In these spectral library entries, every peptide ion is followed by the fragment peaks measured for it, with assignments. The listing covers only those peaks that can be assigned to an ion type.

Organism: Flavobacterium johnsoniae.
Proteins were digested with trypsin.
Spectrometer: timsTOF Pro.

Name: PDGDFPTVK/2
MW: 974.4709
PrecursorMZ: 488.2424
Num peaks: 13
385.136 15 b4
435.153 4 internal DGDF
444.284 27 y4
479.239 5 prec-H2O 2+
504.208 15 a5
532.202 33 b5
591.355 35 y5
712.288 19 b7-H2O
730.305 22 b7
763.400 40 y7
861.403 13 y8-NH3
878.426 100 y8
975.480 95 prec
Estimated probability: 99%

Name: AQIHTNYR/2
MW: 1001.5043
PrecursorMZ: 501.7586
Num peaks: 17
336.661 7 y5-H2O 2+
338.183 5 y2
352.196 2 internal IHT
435.200 7 y3-NH3
450.250 3 b4
452.224 9 y3
457.237 6 y7-H2O 2+
457.730 10 y7-NH3 2+
492.752 4 prec-H2O 2+
516.221 6 internal HTNY
535.262 7 y4-H2O
553.273 63 y4
690.330 100 y5
785.400 9 y6-H2O
803.414 68 y6
931.472 7 y7
1002.512 61 prec
Estimated probability: 99%